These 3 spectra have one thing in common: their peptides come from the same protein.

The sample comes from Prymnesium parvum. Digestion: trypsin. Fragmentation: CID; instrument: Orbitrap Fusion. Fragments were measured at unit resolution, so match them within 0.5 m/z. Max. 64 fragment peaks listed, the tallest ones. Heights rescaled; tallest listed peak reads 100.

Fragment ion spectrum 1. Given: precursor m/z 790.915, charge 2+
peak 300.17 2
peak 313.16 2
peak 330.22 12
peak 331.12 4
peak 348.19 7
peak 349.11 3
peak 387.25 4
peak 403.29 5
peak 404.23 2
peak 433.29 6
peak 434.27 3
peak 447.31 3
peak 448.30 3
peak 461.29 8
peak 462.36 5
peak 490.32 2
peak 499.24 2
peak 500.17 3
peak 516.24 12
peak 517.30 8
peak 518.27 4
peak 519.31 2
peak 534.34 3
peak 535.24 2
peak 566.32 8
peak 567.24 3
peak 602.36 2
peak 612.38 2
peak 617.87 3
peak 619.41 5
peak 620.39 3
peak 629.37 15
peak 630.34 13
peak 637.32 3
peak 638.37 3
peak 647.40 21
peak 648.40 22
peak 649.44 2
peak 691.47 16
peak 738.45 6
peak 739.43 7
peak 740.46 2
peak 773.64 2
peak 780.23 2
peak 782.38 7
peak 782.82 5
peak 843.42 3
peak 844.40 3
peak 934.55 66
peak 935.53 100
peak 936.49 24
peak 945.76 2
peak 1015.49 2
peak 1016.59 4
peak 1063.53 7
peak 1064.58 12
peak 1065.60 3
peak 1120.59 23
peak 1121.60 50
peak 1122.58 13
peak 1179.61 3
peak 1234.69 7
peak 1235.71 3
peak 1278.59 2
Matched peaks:
b3-18: 330.22
b3: 348.19
y3: 403.29
a4: 433.29
b4: 461.29
a5: 490.32
y4: 566.32
y4 M+1: 567.24
b6-18: 629.37
y5: 637.32
b6: 647.40
y6: 738.45
b8: 843.42
y8: 934.55
b10: 1015.49
y9: 1063.53
y10: 1120.59
Likeliest peptide: LSFLGEPVTAYVER
Posterior probability: 0.99

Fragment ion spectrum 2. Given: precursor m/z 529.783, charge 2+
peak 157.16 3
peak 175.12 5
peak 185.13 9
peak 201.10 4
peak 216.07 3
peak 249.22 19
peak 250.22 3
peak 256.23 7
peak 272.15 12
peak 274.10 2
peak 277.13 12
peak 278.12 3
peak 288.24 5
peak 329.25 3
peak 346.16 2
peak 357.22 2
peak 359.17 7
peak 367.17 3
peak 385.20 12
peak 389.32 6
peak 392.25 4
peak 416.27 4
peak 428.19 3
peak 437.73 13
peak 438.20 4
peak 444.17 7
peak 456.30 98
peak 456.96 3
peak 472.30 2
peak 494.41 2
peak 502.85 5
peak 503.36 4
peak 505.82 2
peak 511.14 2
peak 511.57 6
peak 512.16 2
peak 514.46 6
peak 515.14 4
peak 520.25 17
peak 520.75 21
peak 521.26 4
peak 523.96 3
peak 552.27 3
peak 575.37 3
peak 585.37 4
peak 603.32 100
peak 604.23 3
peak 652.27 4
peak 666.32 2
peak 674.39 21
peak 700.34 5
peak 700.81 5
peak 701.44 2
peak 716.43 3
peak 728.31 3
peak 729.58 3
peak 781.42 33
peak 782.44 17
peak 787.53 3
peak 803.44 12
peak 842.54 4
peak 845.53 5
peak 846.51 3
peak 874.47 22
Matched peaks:
y1: 175.12
b2: 185.13
b3: 256.23
y2: 272.15
a4: 357.22
y3: 359.17
b4-18: 367.17
b4: 385.20
y8^2: 437.73
y4 or b5: 456.30
prec-18^2: 520.75
a6: 575.37
y5: 603.32
y5 M+1: 604.23
y6: 674.39
b7: 700.34
b8: 787.53
y7: 803.44
y8: 874.47
Likeliest peptide: ALAEAFPSPR
Posterior probability: 0.99

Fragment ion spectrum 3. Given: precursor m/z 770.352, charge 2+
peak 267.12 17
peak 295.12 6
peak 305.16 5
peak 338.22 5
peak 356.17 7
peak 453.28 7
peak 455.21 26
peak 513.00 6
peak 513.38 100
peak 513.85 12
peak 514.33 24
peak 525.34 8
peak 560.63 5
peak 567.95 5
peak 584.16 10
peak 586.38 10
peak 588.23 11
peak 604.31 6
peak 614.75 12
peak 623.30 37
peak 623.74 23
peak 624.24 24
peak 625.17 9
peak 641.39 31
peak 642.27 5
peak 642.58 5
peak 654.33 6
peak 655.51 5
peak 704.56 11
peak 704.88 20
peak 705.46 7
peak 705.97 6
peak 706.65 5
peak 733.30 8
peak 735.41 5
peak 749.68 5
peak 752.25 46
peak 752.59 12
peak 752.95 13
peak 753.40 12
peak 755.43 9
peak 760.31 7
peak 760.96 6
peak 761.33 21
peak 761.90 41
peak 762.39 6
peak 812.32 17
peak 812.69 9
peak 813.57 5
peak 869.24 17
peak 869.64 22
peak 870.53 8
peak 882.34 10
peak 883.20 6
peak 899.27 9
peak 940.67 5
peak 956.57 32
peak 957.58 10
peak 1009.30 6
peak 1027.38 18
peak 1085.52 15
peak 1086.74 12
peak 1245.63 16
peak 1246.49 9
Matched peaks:
a2: 267.12
b2: 295.12
b3: 455.21
y4: 513.38
b4: 584.16
y11^2 or y5-18: 623.30
y5: 641.39
y5 M+1: 642.27
y12^2: 704.88
y6: 755.43
prec-18^2: 761.33
y7: 812.32
y8: 869.64
y8 M+1: 870.53
b8-17: 882.34
b8-17 M+1: 883.20
b8: 899.27
y9: 956.57
y9 M+1: 957.58
b9-18: 1009.30
b9: 1027.38
y10: 1085.52
y11: 1245.63
y11 M+1: 1246.49
Likeliest peptide: MYC[Carbamidomethyl]ESGGNKPQLR
Posterior probability: 0.99

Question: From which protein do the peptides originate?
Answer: BRK domain-containing protein (AB1Y20_013409, A0AB34IFQ7).